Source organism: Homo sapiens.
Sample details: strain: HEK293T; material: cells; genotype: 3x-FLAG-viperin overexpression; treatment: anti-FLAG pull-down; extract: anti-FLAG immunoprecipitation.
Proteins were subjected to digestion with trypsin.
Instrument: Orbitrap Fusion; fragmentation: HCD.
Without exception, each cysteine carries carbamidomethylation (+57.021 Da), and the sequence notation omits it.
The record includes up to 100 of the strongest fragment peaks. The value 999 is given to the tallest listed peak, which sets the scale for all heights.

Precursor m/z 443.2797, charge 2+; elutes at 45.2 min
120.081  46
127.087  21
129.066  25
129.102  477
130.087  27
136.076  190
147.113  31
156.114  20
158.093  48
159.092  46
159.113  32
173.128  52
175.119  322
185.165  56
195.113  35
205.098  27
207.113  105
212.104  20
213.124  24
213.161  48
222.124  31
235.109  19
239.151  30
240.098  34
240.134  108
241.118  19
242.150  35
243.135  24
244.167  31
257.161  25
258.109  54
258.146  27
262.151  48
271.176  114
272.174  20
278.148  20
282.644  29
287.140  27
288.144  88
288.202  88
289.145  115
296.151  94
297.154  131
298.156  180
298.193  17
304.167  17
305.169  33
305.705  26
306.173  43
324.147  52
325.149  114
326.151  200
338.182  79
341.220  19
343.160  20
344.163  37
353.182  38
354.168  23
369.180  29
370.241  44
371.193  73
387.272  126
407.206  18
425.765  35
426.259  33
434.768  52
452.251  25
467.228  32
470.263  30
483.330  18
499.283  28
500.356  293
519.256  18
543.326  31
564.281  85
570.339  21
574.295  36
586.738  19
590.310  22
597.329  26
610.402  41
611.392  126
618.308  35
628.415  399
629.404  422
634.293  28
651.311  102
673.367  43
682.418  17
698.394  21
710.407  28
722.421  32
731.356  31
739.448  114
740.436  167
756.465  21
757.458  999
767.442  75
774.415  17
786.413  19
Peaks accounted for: 175.119 y1 +R; 288.202 y2 +I; 387.272 y3 +V; 629.404 y5 +LE; 757.458 y6 +Q; 257.161 b2 +KQ; 370.241 b3 +L; 499.283 b4 +E; 158.093 y1-17; 271.176 y2-17; 611.392 y5-18; 739.448 y6-18; 740.436 y6-17; 239.151 b2-18; 240.134 b2-17; 434.768 precursor-17^2; 353.182 int QLE-18; 371.193 int QLE; 470.263 int QLEV
Candidates, best first:
1) KQLEVIR, near certain
Elemental formula: C39H72N12O11
Explained intensity: 39%
Bond coverage: 6 of 6
Precursor neutral mass: 884.545 Da
Order not fixed by the main ion series: none